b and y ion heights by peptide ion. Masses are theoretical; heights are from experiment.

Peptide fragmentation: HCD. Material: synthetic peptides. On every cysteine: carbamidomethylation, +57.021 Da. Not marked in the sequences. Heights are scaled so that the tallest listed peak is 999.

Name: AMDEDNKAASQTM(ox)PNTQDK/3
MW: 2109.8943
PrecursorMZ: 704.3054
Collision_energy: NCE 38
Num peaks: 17
147.113 110 y1
203.085 230 b2
262.140 170 y2
318.112 80 b3
351.674 40 y6²⁺
390.198 90 y3
491.246 260 y4
605.289 120 y5
702.342 999 y6
804.319 60 b7
849.377 50 y7
875.356 120 b8
946.393 60 b9
950.425 90 y8
1033.426 40 b10
1161.484 30 b11
1236.552 40 y11

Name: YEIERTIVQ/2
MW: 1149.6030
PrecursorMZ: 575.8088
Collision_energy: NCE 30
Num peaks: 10
293.113 509 b2
346.174 20 b5²⁺
396.698 40 b6²⁺
406.197 20 b3
616.378 100 y5
691.341 50 b5
745.420 330 y6
792.389 110 b6
858.504 999 y7
987.547 190 y8

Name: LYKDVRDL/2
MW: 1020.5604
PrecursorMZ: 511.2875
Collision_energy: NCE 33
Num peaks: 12
132.102 60 y1
277.155 60 b2
373.214 370 y6²⁺
388.227 30 b6²⁺
403.230 50 y3
445.740 30 b7²⁺
454.745 539 y7²⁺
502.298 879 y4
520.277 40 b4
617.325 819 y5
745.420 999 y6
908.484 380 y7